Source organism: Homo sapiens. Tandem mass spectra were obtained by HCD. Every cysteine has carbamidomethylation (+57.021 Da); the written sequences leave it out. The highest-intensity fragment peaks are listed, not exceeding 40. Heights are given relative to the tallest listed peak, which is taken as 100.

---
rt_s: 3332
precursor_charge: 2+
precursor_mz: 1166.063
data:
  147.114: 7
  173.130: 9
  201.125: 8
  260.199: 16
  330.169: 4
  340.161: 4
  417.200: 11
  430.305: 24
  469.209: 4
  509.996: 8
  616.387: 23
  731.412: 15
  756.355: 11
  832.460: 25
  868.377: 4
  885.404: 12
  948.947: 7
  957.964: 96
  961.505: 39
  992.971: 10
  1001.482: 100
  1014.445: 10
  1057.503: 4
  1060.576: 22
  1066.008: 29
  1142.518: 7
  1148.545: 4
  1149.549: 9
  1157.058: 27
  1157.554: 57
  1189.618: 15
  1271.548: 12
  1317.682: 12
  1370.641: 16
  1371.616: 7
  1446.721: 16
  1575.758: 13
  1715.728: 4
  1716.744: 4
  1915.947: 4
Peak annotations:
m/z 147.114: y1
m/z 260.199: y2
m/z 430.305: y4
m/z 616.387: y5
m/z 731.412: y6
m/z 832.460: y7
m/z 961.505: y8
m/z 1060.576: y9
m/z 1189.618: y10
m/z 1317.682: y11
m/z 1446.721: y12
m/z 1575.758: y13
m/z 957.964: y16(2+)
m/z 1001.482: y17(2+)
m/z 1066.008: y18(2+)
m/z 201.125: b2
m/z 330.169: b3
m/z 417.200: b4
m/z 756.355: b7
m/z 885.404: b8
m/z 1014.445: b9
m/z 1271.548: b11
m/z 1715.728: b15
m/z 992.971: y17-17(2+)
m/z 868.377: b8-17
m/z 173.130: a2
m/z 1157.058: p-18(2+)
m/z 1157.554: p-17(2+)
m/z 469.209: PNQE internal
m/z 1716.744: b15 M+1
Suggested sequence: SIESPNQEEQEVETDWGLLK
Posterior probability: 99%
Also possible: -
Bond coverage: 15 of 19
Protein match: Calpain-6 (CAPN6, Q9Y6Q1)
Protein positions: 231-250
Residues whose order the peaks leave open: S1-I2, P5-Q7, G17-L18